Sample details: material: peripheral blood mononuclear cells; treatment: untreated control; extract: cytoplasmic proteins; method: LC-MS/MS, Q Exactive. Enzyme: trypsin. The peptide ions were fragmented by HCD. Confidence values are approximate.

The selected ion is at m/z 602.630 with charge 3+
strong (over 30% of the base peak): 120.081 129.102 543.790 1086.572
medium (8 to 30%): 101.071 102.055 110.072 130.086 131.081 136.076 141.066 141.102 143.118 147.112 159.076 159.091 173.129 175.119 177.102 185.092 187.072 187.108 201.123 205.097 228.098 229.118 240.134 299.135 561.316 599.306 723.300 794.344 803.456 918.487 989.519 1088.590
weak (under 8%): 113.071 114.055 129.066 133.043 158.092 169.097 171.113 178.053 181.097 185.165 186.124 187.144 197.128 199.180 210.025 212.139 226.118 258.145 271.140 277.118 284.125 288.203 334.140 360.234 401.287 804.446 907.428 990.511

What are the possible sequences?
GTVEGFEPADNKC[+57.0215]LLR
Confidence: very likely

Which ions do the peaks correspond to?
120.081 [imm. F] | 543.790 [y9²⁺] | 1086.572 [y9] | 175.119 [y1] | 240.134 [b3-H2O] | 102.055 [imm. E] | 159.076 [b2] | 803.456 [y6] | 131.081 [a2] | 599.306 [y10-H2O²⁺] | 561.316 [y4] | 989.519 [y8] | 918.487 [y7] | 141.066 [b2-H2O] | 158.092 [y1-NH3] | 288.203 [y2] | 334.140 [EGF internal] | 133.043 [imm. C(cam)] | 258.145 [b3] | 401.287 [y3] | 284.125 [PAD internal]